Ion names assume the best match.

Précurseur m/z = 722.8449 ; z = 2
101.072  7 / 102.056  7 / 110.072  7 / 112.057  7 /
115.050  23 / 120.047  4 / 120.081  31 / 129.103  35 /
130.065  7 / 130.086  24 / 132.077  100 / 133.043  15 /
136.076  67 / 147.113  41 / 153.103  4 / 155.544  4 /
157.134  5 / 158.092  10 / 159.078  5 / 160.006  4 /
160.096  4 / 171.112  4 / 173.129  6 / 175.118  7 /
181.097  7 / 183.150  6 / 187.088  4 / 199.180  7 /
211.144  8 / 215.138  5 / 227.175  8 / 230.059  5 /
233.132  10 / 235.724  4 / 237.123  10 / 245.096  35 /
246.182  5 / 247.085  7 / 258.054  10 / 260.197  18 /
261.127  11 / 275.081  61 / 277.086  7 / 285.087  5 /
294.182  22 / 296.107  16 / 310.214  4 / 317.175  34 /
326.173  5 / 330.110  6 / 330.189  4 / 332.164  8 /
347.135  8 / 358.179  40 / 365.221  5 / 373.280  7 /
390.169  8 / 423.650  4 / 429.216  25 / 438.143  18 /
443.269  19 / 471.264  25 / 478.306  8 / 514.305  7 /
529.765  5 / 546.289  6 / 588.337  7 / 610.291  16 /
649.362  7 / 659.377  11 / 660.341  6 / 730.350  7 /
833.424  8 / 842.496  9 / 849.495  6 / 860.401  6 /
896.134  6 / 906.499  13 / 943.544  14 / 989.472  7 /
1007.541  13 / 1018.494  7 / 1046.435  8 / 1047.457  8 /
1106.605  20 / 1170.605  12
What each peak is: 147.113 [y1] | 260.197 [y2] | 373.280 [y3] | 649.362 [y5] | 906.499 [y8] | 1007.541 [y9] | 1170.605 [y10] | 275.081 [b2] | 438.143 [b3] | 129.103 [y1-18] | 130.086 [y1-17] | 842.496 [y8-64] | 943.544 [y9-64] | 1106.605 [y10-64] | 258.054 [b2-17] | 247.085 [a2] | 390.169 [int. LM(ox)E] | 102.056 [imm E] | 133.043 [imm C(cam)] | 136.076 [imm Y]
Peptide: NC(cam)YTGSLM(ox)EILK [near certain, 99%]
PTMs: carbamidomethylation on C2 and oxidation on M8
Elemental formula: C61H101N15O21S2
Monoisotopic mass: 1443.6738 Da
Error: +1.0 ppm
Matched intensity: 36%
Cleavages seen: 7 of 11
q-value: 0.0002
Measured neutral mass: 1443.675 Da
Order not fixed by the main ion series: N1-C2, G5-L7, M8-E9

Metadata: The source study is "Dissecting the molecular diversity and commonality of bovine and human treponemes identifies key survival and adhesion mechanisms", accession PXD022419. Conditions of this sample: organism: Treponema pedis; material: cell pellet. Protein cleavage by trypsin. Note that the instrument was Q Exactive.